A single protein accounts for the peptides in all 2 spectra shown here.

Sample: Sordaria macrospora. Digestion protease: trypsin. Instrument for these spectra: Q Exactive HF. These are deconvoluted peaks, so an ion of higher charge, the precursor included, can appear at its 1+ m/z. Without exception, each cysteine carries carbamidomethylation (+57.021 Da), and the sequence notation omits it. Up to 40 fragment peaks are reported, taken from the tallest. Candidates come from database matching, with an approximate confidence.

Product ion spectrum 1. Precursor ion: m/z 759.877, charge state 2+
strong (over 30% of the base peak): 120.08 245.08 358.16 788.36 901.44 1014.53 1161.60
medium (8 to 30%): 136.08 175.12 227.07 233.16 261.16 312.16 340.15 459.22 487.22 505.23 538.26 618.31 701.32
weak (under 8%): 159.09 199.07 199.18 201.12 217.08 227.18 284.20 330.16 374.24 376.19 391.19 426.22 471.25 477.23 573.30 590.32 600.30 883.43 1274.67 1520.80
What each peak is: 901.44 y7 | 788.36 y6 | 1014.53 y8 | 1161.60 y9 | 245.08 b2 | 358.16 b3 | 120.08 Imm-F | 701.32 y5 | 175.12 y1 | 505.23 b4 | 261.16 int(IF) | 487.22 b4-H2O | 538.26 y4 | 233.16 int(IF-CO) | 340.15 b3-H2O | 227.07 b2-H2O | 136.08 Imm-Y | 618.31 b5 | 376.19 int(DIF) | 330.16 a3 | 477.23 a4 | 217.08 a2 | 391.19 y3 | 883.43 y7-H2O | 201.12 int(LS) | 199.18 int(LL-CO) | 374.24 int(IFL) | 600.30 b5-H2O | 227.18 int(LL)
Assignment: EDIFLLSYFTDR
Reliability: 0.99

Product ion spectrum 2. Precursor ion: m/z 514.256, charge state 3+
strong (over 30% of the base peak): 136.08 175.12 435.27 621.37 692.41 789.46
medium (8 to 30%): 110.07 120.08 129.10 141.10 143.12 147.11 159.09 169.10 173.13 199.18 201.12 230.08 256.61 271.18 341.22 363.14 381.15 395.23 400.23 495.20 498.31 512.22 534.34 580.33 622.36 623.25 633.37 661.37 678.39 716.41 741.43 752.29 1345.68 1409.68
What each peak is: 789.46 y7 | 621.37 y5 | 692.41 y6 | 435.27 y3 | 175.12 y1 | 752.29 b6 | 120.08 Imm-F | 623.25 b5 | 110.07 Imm-H | 534.34 y4 | 495.20 b4 | 381.15 b3 | 141.10 int(PA-CO) | 395.23 y7(2+) | 169.10 int(PA) | 363.14 b3-H2O | 271.18 y2-NH3
Assignment: DQHNQEPASVFIR
Reliability: 0.99

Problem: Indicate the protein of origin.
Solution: guanosine-diphosphatase (SMACR_02571, A0A8S8ZS18).

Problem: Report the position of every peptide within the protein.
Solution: DQHNQEPASVFIR (27-39), EDIFLLSYFTDR (436-447).

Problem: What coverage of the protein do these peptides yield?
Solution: Coverage by residue: 25 of 554 (5%).